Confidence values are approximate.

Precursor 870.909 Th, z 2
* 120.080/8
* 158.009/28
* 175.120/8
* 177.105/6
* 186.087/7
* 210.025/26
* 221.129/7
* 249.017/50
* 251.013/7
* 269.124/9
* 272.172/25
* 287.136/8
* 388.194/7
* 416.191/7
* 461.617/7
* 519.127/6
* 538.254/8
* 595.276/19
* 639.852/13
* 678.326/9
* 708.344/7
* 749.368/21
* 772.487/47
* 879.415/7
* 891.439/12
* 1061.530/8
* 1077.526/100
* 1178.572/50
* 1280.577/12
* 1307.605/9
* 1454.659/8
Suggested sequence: ANTFETPTGNLGFDEK (prob. 99%)
Modifications: none; Theoretical neutral mass: 1739.8002 Da; Intensity explained: 45%; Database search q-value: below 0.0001; Source protein: Leucine-, isoleucine-, valine-, threonine-, and alanine-binding protein (braC, P21175); Location: 335-350; Organism: Pseudomonas aeruginosa; Residues the ladder does not order: A1-N2, P7-T8, G9-N10, F13-K16
Peak identities: [(120.080, "Imm-F"), (186.087, "b2"), (269.124, "b3-H2O"), (287.136, "b3"), (416.191, "b4-H2O"), (538.254, "y4"), (595.276, "y5"), (708.344, "y6"), (879.415, "y8"), (1077.526, "y10"), (1178.572, "y11"), (1307.605, "y12"), (1454.659, "y13")]

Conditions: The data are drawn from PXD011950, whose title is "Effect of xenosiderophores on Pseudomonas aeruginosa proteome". Source organism: Pseudomonas aeruginosa PAO1. Sample conditions: strain: PAO1; material: cell lysate; medium: iron-starvation medium. The sample was digested using trypsin. The measurements were made on Q Exactive.